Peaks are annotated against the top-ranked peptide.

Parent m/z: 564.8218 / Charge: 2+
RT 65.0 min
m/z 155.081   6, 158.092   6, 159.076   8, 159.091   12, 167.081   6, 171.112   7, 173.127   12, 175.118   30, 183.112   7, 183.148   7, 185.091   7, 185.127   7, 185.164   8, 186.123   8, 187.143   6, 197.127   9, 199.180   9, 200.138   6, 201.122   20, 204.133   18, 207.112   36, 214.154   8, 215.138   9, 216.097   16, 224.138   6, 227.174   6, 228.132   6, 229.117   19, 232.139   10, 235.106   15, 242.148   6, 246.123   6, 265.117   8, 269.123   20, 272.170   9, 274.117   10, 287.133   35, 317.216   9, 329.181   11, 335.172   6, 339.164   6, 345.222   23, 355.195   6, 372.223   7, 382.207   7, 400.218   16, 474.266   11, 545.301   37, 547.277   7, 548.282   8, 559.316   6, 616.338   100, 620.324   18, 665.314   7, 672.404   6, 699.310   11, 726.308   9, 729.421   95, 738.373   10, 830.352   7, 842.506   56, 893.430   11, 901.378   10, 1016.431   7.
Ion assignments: 158.09 (y1-17), 159.08 (b2), 171.11 (GI internal), 175.12 (y1), 185.13 (LA internal), 199.18 (LL-28 internal), 214.15 (QL-28 internal), 216.10 (SQ internal), 227.17 (LL internal), 242.15 (QL internal), 269.12 (b3-18), 287.13 (b3), 329.18 (SQL internal), 345.22 (y3), 372.22 (a4), 382.21 (b4-18), 400.22 (b4), 474.27 (y4), 545.30 (y5), 616.34 (y6), 729.42 (y7), 842.51 (y8)
Proposed peptide: ASQLLAAEGIR, probability 99%
Calculated mass: 1127.6299 Da
Error: -0.7 ppm
Matched intensity: 56%
Bond coverage: 8 of 10
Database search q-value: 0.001

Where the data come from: Digestion: trypsin. Tandem mass spectra were obtained on Q Exactive.